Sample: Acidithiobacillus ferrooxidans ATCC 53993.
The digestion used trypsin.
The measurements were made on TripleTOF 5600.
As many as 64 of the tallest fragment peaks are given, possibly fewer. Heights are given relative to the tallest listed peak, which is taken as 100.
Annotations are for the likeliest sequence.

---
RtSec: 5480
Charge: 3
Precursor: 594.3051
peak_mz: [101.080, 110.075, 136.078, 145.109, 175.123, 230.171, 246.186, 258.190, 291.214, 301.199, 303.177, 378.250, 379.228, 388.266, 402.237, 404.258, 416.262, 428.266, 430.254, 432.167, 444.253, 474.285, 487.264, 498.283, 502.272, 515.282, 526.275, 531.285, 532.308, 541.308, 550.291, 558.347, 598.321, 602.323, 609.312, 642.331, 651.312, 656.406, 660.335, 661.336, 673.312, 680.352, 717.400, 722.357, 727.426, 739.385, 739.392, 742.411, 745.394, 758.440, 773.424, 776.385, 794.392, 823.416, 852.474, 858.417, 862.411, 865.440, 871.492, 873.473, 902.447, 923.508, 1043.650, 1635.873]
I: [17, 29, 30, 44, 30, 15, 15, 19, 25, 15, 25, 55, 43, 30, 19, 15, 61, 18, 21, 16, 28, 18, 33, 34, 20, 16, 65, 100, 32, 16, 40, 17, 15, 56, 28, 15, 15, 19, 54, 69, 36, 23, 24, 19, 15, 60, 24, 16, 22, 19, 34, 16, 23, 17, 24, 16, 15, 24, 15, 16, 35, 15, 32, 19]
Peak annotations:
416.262: y3+ +QLR
531.285: y4+ +D
602.323: y5+ +A
739.385: y6+ +H
852.474: y7+ +I
923.508: y8+ +A
526.275: b3+ +[iTRAQ4plex]-YAF
673.312: b4+ +M[Oxidation]
722.357: y6-NH3+
609.312: b4-CH4SO+
680.352: b5-CH4SO+
794.392: b6-CH4SO+
498.283: a3+
136.078: immonium Y
145.109: tag ion
Likeliest peptide: [iTRAQ4plex]-YAFM[Oxidation]ANAIHADQLR
Confidence: almost certain
Mods: an iTRAQ 4-plex tag on the N-terminus and oxidation on M4
Chemical formula: C76[13C]3H121N22[15N]O22S
Precursor mass error: +4.8 ppm
Matched intensity: 34%
Cleavages seen: 8 of 13
Protein's organism: Acidithiobacillus ferrooxidans
Precursor neutral mass: 1779.893 Da
Order taken from the database: Y1-F3, A5-N6, Q12-R14